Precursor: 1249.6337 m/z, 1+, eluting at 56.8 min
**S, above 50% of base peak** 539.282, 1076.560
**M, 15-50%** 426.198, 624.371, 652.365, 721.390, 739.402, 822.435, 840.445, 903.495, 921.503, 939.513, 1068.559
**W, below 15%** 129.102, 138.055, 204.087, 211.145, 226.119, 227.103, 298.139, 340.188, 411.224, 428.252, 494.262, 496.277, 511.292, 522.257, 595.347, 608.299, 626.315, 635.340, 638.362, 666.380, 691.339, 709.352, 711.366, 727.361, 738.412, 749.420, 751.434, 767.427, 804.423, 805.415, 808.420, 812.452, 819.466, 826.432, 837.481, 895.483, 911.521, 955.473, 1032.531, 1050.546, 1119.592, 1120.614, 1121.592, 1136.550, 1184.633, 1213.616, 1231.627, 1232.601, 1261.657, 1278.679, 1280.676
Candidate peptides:
* LPEAQLSTVEY 0.99
Modified residues: none
Formula: C56H88N12O20
Matched intensity: 57%
Bonds covered: 10 of 10
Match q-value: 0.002
Protein's organism: Homo sapiens
Measured neutral mass: 1248.626 Da
Order taken from the database: none
Fragment annotation: 211.145 -> b2; 227.103 -> int(PE); 298.139 -> int(PEA); 340.188 -> b3; 411.224 -> b4; 426.198 -> int(PEAQ); 511.292 -> a5; 522.257 -> b5-NH3; 539.282 -> b5; 624.371 -> a6; 626.315 -> int(PEAQLS); 635.340 -> b6-NH3; 652.365 -> b6; 711.366 -> y6; 721.390 -> b7-H2O; 739.402 -> b7; 812.452 -> a8; 822.435 -> b8-H2O; 840.445 -> b8; 911.521 -> a9; 921.503 -> b9-H2O; 939.513 -> b9; 1050.546 -> b10-H2O; 1068.559 -> b10; 1136.550 -> y10; 1231.627 -> parent-H2O; 1232.601 -> parent-NH3

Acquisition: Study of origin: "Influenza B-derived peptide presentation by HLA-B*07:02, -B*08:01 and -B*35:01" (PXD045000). Source organism: Homo sapiens. Conditions of this sample: strain: C1R.B*35:01; material: B-lymphoblastoid cells; genotype: transfected with HLA-B*35:01; treatment: uninfected; extract: HLA class I peptides immunopurified with W6/32 antibody; fraction: pool 8. The peptides under study were measured in the absence of a protease digestion step. Data acquired on Q Exactive.